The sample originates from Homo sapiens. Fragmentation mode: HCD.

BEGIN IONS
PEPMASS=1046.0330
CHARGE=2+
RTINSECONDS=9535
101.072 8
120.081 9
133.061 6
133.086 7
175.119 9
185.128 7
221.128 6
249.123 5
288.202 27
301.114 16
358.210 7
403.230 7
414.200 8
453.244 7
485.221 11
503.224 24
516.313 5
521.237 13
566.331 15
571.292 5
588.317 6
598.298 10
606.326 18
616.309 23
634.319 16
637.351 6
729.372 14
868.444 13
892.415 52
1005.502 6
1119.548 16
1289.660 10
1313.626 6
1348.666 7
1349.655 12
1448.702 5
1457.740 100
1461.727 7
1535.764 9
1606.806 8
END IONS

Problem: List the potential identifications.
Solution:
#1 TFAGSGIPAGINIPNYDDLR (99%)

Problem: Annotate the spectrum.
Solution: [(175.119, "y1"), (288.202, "y2"), (403.230, "y3"), (892.415, "y7"), (1005.502, "y8"), (1119.548, "y9"), (1289.660, "y11"), (1457.740, "y13"), (729.372, "y13++"), (249.123, "b2"), (521.237, "b6"), (634.319, "b7"), (503.224, "b6-H2O"), (616.309, "b7-H2O"), (221.128, "a2"), (606.326, "a7"), (453.244, "PAGIN internal"), (566.331, "PAGINI internal"), (120.081, "immonium F")]

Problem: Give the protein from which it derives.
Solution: Dipeptidyl peptidase 3 (DPP3, Q9NY33), residues 380 to 399.